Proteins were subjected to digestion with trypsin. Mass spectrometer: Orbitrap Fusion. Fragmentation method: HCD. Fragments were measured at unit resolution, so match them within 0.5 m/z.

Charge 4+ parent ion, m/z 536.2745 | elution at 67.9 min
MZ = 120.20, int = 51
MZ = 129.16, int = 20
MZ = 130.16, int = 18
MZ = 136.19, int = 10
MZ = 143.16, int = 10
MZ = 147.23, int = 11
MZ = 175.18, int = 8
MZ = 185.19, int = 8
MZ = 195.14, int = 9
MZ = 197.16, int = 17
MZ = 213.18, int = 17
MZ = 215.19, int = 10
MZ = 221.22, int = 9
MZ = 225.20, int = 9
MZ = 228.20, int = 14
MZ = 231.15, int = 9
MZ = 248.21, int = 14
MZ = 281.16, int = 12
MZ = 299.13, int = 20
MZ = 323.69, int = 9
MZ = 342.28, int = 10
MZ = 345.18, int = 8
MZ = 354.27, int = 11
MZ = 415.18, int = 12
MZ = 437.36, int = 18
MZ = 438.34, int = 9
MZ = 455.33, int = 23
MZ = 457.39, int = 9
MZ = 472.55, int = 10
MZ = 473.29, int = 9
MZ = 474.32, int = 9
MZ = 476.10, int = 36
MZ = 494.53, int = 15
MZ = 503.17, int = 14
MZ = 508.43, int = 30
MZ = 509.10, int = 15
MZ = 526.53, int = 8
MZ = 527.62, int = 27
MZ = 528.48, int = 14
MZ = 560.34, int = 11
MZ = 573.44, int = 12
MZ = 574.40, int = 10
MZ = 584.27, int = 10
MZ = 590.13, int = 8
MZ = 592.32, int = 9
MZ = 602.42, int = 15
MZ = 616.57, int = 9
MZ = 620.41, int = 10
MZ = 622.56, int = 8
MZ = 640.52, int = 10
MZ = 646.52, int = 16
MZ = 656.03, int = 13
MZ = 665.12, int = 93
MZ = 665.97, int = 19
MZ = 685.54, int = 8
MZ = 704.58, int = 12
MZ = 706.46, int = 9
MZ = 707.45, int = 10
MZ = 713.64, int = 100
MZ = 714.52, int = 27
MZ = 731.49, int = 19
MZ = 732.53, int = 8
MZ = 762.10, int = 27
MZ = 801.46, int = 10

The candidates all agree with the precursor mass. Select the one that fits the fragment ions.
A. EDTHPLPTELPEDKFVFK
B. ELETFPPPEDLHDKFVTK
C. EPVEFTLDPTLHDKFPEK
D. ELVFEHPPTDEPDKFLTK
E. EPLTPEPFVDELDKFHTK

Select B (ELETFPPPEDLHDKFVTK).

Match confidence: very strong, 99%
Marked peaks:
- y12(2+), 713.64
- y11(2+), 665.12
- imm(F), 120.20
- y12(3+), 476.10
- y13(2+), 762.10
- y8(2+) or y4, 494.53
- y2, 248.21
- y1, 147.23
- b5, 620.41
- a2, 215.19
- b4, 473.29
- y10(2+), 616.57
- y5, 622.56